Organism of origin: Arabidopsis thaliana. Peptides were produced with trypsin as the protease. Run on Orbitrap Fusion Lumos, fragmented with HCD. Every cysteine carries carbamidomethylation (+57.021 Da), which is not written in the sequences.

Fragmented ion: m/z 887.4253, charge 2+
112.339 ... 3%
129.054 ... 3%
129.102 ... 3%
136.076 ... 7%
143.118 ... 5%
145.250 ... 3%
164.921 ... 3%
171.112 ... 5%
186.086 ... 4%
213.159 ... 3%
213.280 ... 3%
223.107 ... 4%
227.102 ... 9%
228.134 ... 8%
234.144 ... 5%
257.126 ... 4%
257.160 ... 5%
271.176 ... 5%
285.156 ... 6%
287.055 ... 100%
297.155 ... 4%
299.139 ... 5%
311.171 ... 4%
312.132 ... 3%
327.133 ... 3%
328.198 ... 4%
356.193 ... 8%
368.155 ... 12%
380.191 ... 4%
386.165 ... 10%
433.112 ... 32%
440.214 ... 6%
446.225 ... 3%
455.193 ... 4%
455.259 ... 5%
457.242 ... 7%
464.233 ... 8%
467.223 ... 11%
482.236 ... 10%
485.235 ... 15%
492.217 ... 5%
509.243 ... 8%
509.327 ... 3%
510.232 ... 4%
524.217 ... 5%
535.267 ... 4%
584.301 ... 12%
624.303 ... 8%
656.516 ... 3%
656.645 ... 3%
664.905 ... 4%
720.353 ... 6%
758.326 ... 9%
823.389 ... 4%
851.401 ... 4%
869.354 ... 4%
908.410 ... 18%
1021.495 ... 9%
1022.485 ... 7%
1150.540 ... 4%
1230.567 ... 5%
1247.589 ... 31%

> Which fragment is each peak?
234.144	y2+ +SK
464.233	y4+ +TE
535.267	y5+ +A
720.353	y7+ +NA
851.401	y8+ +M
908.410	y9+ +G
1021.495	y10+ +I
1150.540	y11+ +E
1247.589	y12+ +P
171.112	b2+ +GL
228.134	b3+ +G
356.193	b5+ +AG
624.303	b8+ +GNP
129.102	y1-H2O+
446.225	y4-H2O+
1230.567	y12-NH3+
509.243	b7-H2O+
510.232	b7-NH3+
143.118	a2+
328.198	a5+
186.086	internal GAG

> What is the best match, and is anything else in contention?
- GLGAGGNPEIGMNAATESK: 99%